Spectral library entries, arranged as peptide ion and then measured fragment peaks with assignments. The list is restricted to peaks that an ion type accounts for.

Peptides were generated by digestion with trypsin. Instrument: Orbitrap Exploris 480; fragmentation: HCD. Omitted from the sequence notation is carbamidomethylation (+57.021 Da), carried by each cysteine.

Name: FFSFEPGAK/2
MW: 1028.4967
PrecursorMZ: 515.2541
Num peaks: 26
102.055 4 imm. E
120.081 100 imm. F
129.102 10 y1-H2O
130.086 3 y1-NH3
147.113 7 y1
155.082 1 int PG
200.139 1 y2-H2O
201.123 4 y2-NH3
207.113 4 int FS-CO
218.150 2 y2
226.119 4 int PGA
235.108 4 int FS
267.149 38 a2
275.171 2 y3
295.144 7 b2
354.214 2 y4-H2O
364.167 1 b3-H2O
372.224 43 y4
382.177 1 b3
483.257 4 y5-H2O
501.267 4 y5
648.335 7 y6
717.356 2 y7-H2O
735.367 43 y7
864.425 2 y8-H2O
882.435 10 y8
Confidence: 99%

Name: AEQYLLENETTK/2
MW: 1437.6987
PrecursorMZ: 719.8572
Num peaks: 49
101.071 59 imm. Q
102.055 9 imm. E
129.102 6 y1-H2O
130.086 3 y1-NH3
136.076 10 imm. Y
147.113 9 y1
173.092 39 a2
199.180 3 int LL-CO
201.087 43 b2
215.139 4 int LE-CO
227.175 2 int LL
240.098 6 int EQ-H2O
243.134 3 int LE
244.092 3 int EN
248.160 10 y2
249.160 4 int YL-CO
258.108 9 int EQ
264.134 12 int QY-CO
277.154 5 int YL
292.129 11 int QY
301.150 3 a3
311.134 3 b3-H2O
329.145 62 b3
349.208 13 y3
403.162 8 int EQY-H2O
405.213 7 int QYL
421.170 3 int EQY
460.241 3 y4-H2O
464.214 9 a4
478.251 8 y4
486.220 2 int LENE
492.209 22 b4
575.269 2 y5-NH3
577.299 7 a5
592.294 29 y5
605.293 10 b5
610.811 34 y10-H2O^2+
703.325 10 y6-H2O
816.410 5 y7-H2O
817.399 3 y7-NH3
834.420 100 y7
929.500 4 y8-H2O
947.504 78 y8
1092.563 3 y9-H2O
1093.548 3 y9-NH3
1110.568 63 y9
1220.613 2 y10-H2O
1221.600 13 y10-NH3
1238.626 13 y10
Confidence: 99%

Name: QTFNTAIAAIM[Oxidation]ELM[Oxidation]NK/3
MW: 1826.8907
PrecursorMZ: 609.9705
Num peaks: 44
101.071 10 a1
120.081 49 imm. F
129.102 25 y1-H2O
130.086 9 y1-NH3
147.113 14 y1
157.134 29 int AI-CO
185.129 21 int AI
216.098 9 int NT
230.114 10 b2
256.165 9 int AIA
261.127 12 int IM[Oxidation]
261.156 27 y2
277.086 15 int M[Oxidation]E
344.194 7 y3-CH4SO
367.181 18 y6-CH4SO^2+
390.170 17 int IM[Oxidation]E
399.180 14 y6^2+
408.191 34 y3
423.723 12 y7-CH4SO^2+
455.723 27 y7^2+
457.277 8 y4-CH4SO
521.275 28 y4
537.207 8 int M[Oxidation]ELM[Oxidation]
574.258 15 b5-H2O
575.245 16 b5-NH3
586.321 10 y5-CH4SO
592.275 21 b5
645.298 51 b6-H2O
650.319 44 y5
663.309 56 b6
733.354 66 y6-CH4SO
758.384 24 b7-H2O
759.370 22 b7-NH3
776.394 24 b7
797.353 100 y6
829.419 24 b8-H2O
830.410 16 b8-NH3
846.439 34 y7-CH4SO
900.459 22 b9-H2O
910.438 34 y7
917.475 28 y8-CH4SO
981.474 29 y8
988.512 27 y9-CH4SO
1052.512 29 y9
Confidence: 99%

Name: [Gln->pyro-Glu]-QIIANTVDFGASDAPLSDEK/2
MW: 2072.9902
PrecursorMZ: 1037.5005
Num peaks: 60
120.081 4 imm. F
129.102 5 y1-H2O
130.086 4 y1-NH3
147.113 8 y1
183.149 3 int PL-CO
185.128 3 int IA
186.087 10 int AN
188.103 3 int NT-CO
197.128 2 a2
198.087 4 int NT-H2O
211.144 4 int PL
216.098 18 int NT
258.145 7 y2-H2O
269.124 10 int ANT-H2O
276.155 11 y2
287.135 14 int ANT
298.140 3 int TVD-H2O
299.171 14 int IAN
310.212 11 a3
316.150 3 int TVD
338.207 49 b3
391.182 11 y3
400.219 3 int IANT
409.244 25 b4
413.203 8 int PLSD
430.193 10 int NTVD
478.214 25 y4
495.293 3 a5
523.287 12 b5
542.246 6 int PLSDE
591.300 3 y5
606.324 87 b6-H2O
624.335 59 b6
670.341 7 y6-H2O
688.351 100 y6
705.393 35 b7-H2O
723.404 5 b7
741.381 3 y7-H2O
759.389 43 y7
820.420 10 b8-H2O
821.408 12 b8-NH3
838.431 6 b8
860.392 4 y17-NH3^2+
874.413 17 y8
943.429 3 y9-H2O
961.447 43 y9
967.484 2 b9-H2O
985.497 2 b9
1025.500 2 b10-NH3
1032.484 18 y10
1042.520 3 b10
1071.494 3 y11-H2O
1089.505 68 y11
1236.574 36 y12
1333.593 6 y13-H2O
1351.601 69 y13
1450.669 18 y14
1551.716 9 y15
1648.740 2 y16-NH3
1665.758 3 y16
Confidence: 99%

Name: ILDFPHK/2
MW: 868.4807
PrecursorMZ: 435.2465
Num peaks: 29
110.071 5 imm. H
120.081 8 imm. F
129.102 7 y1-H2O
130.086 5 y1-NH3
147.113 9 y1
199.180 98 a2
201.124 2 int LD-CO
207.124 7 int PH-CO
227.175 22 b2
229.118 4 int LD
235.108 1 int DF-CO
235.119 24 int PH
263.102 4 int DF
266.161 10 y2-H2O
284.172 25 y2
342.202 6 b3
360.156 3 int DFP
363.214 11 y3-H2O
376.187 2 int LDF
378.705 8 y6^2+
381.224 75 y3
382.189 3 int FPH
497.214 10 int DFPH
510.281 4 y4-H2O
528.293 35 y4
625.309 7 y5-H2O
643.320 100 y5
738.393 7 y6-H2O
756.403 77 y6
Confidence: 99%